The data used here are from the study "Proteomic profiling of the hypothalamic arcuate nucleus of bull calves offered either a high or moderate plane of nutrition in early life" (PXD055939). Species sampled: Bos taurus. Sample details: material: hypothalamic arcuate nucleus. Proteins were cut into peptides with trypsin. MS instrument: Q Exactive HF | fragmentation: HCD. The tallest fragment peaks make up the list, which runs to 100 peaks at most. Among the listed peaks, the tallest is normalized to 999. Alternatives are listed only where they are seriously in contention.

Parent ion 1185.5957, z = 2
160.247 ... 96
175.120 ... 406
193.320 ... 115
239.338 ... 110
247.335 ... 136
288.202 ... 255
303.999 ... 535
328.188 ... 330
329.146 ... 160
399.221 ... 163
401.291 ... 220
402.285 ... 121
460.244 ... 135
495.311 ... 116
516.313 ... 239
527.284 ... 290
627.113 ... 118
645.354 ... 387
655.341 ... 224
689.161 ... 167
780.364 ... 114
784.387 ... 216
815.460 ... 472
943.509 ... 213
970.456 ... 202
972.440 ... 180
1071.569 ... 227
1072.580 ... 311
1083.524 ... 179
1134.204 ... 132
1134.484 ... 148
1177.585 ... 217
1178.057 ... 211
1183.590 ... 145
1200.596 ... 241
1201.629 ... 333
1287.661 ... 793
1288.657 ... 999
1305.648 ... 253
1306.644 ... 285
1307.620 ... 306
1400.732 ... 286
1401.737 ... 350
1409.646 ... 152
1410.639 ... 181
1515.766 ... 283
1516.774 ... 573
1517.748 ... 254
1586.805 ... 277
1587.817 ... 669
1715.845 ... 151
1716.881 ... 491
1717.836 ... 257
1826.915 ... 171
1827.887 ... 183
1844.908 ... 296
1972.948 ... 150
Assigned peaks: 175.120 -> y1 | 288.202 -> y2 | 328.188 -> b3 | 329.146 -> int. QEA | 399.221 -> b4 | 401.291 -> y3 | 516.313 -> y4 | 527.284 -> b5 | 645.354 -> y5 | 655.341 -> b6 | 784.387 -> b7 | 815.460 -> y7 | 943.509 -> y8 | 970.456 -> b9 | 1071.569 -> y9 | 1083.524 -> b10 | 1183.590 -> y10-NH3 | 1287.661 -> y11 | 1288.657 -> y11+i | 1400.732 -> y12 | 1401.737 -> y12+i | 1409.646 -> b13-H2O | 1410.639 -> b13-NH3 | 1515.766 -> y13 | 1586.805 -> y14 | 1715.845 -> y15
Call: LDVAQQEADLSEQQGLEDLLR
Assignment confidence: 0.99
Modifications: none; Precursor mass error: +2.4 ppm; Matched intensity: 51%; Neutral mass: 2369.177 Da; Termini: one end was not made by the enzyme; Order taken from the database: L1-V3, S11-E12, G15-L16